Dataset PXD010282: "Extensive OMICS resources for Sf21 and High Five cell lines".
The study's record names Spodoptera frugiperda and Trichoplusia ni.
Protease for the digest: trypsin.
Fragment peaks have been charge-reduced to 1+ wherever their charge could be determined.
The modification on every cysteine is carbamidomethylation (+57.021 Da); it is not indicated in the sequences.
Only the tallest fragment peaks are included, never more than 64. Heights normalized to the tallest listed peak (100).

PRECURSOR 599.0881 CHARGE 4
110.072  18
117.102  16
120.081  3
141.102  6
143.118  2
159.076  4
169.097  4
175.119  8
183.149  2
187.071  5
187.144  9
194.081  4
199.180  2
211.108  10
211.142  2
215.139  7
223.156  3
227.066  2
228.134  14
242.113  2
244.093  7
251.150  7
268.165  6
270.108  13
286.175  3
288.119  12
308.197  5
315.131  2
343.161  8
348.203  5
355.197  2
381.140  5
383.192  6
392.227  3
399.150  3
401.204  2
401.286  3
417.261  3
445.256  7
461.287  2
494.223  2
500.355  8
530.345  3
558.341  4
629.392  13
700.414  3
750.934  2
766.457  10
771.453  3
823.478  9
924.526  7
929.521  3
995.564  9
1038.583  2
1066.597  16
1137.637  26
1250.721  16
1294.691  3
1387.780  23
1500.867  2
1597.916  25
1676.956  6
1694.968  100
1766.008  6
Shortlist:
  VQDATLAPPLHLAAATGHEVLLR (0.99)
Modified residues: none; Molecular formula: C107H177N31O31; Calculated monoisotopic mass: 2392.3227 Da; Matched intensity: 86%; Bond coverage: 18 of 22; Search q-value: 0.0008; Observed mass: 2392.323 Da
Fragment annotation: 110.07 -> immonium H; 141.10 -> internal-AP-CO; 159.08 -> internal-TG; 169.10 -> internal-AP; 175.12 -> y1; 183.15 -> internal-PL-CO; 187.07 -> internal-DA; 187.14 -> internal-TL-CO; 211.11 -> b2-NH3; 211.14 -> internal-PL; 215.14 -> internal-TL; 223.16 -> internal-LH-CO; 228.13 -> b2; 244.09 -> internal-QD; 251.15 -> internal-LH; 268.17 -> internal-ATL-H2O; 270.11 -> internal-DAT-H2O; 286.18 -> internal-ATL; 288.12 -> internal-DAT; 308.20 -> internal-PPL; 315.13 -> internal-QDA; 343.16 -> b3; 348.20 -> internal-PLH; 401.20 -> internal-DATL; 401.29 -> y3; 445.26 -> internal-PPLH; 461.29 -> internal-PLHL; 500.36 -> y4; 558.34 -> internal-PPLHL; 629.39 -> y5; 750.93 -> y14++; 766.46 -> y6; 823.48 -> y7; 924.53 -> y8; 995.56 -> y9; 1066.60 -> y10; 1137.64 -> y11; 1250.72 -> y12; 1387.78 -> y13; 1500.87 -> y14; 1597.92 -> y15; 1676.96 -> y16-H2O; 1694.97 -> y16; 1766.01 -> y17